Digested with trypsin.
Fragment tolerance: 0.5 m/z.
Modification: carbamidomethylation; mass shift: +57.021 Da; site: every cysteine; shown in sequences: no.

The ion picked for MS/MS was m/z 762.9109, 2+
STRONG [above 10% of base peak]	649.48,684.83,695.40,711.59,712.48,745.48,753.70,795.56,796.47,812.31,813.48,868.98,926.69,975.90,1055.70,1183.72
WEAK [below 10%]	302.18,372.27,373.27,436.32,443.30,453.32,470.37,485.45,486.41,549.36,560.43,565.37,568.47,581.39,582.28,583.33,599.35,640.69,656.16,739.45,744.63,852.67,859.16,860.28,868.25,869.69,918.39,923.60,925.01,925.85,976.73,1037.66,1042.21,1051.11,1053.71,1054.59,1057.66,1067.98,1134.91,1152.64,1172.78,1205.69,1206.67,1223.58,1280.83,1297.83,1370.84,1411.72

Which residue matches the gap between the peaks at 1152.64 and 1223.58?
Between the peaks lies a gap of 70.94, matching alanine (A), for which the residue mass is 71.04.

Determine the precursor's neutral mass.
The value is 1523.807 Da, the product of (m/z − 1.00728) and 2.

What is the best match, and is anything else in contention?
GVANQELTPELAFK(+8.01)
Posterior probability: 99%

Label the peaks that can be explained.
302.18 y2 | 373.27 y3 | 453.32 b5-NH3 | 470.37 b5 | 486.41 y4 | 581.39 b6-H2O | 582.28 b6-NH3 | 583.33 b6-NH3 isotope | 599.35 b6 | 649.48 y11++ | 684.83 y12++ | 695.40 b7-NH3 | 712.48 y6 | 795.56 y7-H2O or b8-H2O | 796.47 b8-NH3 or y7-NH3 | 813.48 y7 | 926.69 y8 | 1037.66 y9-H2O | 1055.70 y9 | 1152.64 b11 | 1183.72 y10 | 1205.69 b12-H2O | 1206.67 b12-NH3 | 1223.58 b12 | 1297.83 y11 | 1370.84 b13

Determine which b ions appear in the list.
b5, b6, b11, b12 and b13.